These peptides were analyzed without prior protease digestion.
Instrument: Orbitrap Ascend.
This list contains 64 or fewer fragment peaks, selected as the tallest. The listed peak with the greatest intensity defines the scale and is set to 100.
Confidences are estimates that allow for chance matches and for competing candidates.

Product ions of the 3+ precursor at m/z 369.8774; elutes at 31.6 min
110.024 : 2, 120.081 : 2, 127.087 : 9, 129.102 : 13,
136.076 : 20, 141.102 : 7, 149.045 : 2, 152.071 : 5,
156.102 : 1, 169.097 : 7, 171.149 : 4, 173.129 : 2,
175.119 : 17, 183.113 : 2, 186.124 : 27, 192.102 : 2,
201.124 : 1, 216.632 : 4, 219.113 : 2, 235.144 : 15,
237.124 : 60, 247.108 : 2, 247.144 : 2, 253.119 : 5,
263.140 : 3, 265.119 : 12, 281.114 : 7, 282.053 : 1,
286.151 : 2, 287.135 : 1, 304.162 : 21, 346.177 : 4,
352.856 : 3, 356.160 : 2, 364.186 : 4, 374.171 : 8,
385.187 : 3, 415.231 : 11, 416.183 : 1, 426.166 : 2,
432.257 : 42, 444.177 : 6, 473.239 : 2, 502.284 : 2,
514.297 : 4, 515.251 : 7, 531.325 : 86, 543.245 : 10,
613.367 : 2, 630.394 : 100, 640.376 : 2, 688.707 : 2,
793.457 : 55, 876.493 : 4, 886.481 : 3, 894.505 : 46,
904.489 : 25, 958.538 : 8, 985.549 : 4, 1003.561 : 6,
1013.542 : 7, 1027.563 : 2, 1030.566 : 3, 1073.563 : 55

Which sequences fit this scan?
1. NVTYVVKER 99%

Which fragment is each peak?
m/z 630.39: y(5)
m/z 531.33: y(4)
m/z 237.12: int. TY-CO
m/z 793.46: y(6)
m/z 894.51: y(7)
m/z 432.26: y(3)
m/z 186.12: a(2)
m/z 304.16: y(2)
m/z 136.08: immonium Y
m/z 175.12: y(1)
m/z 235.14: int. YV-CO
m/z 265.12: int. TY
m/z 415.23: y(3)-NH3
m/z 514.30: y(4)-NH3
m/z 346.18: int. VTY-H2O
m/z 364.19: int. VTY
m/z 216.63: y(3)^2
m/z 876.49: y(7)-H2O
m/z 263.14: int. YV
m/z 173.13: int. VT-CO
m/z 247.11: int. TY-H2O
m/z 613.37: y(5)-NH3
m/z 183.11: int. VT-H2O
m/z 286.15: y(2)-H2O
m/z 201.12: int. VT
m/z 287.14: y(2)-NH3